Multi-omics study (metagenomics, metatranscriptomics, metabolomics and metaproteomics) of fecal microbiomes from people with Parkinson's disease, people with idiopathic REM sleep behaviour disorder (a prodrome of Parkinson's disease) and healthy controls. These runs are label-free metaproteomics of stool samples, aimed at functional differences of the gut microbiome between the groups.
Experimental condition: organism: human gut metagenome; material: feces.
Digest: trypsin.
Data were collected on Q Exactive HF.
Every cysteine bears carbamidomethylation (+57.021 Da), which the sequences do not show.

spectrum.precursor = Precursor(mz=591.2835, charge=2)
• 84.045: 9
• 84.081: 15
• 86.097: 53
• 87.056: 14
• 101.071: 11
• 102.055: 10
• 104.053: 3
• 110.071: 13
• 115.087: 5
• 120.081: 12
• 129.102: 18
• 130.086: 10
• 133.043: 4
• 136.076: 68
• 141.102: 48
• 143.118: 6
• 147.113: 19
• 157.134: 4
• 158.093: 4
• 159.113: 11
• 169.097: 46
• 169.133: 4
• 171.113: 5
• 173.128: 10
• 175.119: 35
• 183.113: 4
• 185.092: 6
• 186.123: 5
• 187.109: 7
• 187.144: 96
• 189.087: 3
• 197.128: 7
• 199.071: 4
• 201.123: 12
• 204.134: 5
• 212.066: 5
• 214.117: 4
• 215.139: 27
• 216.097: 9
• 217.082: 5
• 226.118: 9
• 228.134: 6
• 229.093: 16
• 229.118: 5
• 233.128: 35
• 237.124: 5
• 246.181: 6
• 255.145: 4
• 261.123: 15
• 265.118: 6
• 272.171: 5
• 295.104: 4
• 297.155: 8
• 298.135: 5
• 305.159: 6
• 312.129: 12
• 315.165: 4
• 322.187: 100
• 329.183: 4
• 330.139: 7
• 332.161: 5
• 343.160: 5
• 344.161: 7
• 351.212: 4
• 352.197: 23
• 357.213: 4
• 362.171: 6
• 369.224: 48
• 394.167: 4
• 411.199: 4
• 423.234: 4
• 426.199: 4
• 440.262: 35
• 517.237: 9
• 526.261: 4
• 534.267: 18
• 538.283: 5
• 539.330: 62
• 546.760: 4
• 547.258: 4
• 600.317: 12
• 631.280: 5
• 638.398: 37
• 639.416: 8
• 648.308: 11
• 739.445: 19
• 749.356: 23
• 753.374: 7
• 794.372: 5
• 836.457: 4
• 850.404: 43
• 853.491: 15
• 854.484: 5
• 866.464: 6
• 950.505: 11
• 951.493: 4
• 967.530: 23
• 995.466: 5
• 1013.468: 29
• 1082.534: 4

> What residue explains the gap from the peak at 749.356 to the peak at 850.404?
Spacing 101.048 -> threonine (T), residue mass 101.048.

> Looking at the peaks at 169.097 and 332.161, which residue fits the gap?
Spacing 163.064 -> tyrosine (Y), residue mass 163.063.

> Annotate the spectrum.
m/z 322.19: y(2)
m/z 136.08: Imm-Y
m/z 141.10: a(2)
m/z 169.10: b(2)
m/z 850.40: y(7)
m/z 175.12: y(1)
m/z 1013.47: y(8)
m/z 749.36: y(6)
m/z 534.27: y(4)
m/z 87.06: Imm-N
m/z 120.08: Imm-F
m/z 517.24: y(4)-NH3
m/z 344.16: internal PYT-H2O
m/z 305.16: y(2)-NH3
m/z 362.17: internal PYT
m/z 995.47: y(8)-H2O
m/z 332.16: b(3)
m/z 158.09: y(1)-NH3
m/z 547.26: y(9)-H2O++ iso1
m/z 546.76: y(9)-H2O++

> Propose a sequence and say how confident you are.
APYTTNPDFR (99%)

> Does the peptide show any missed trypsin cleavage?
No, none.

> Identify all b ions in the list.
b2 and b3.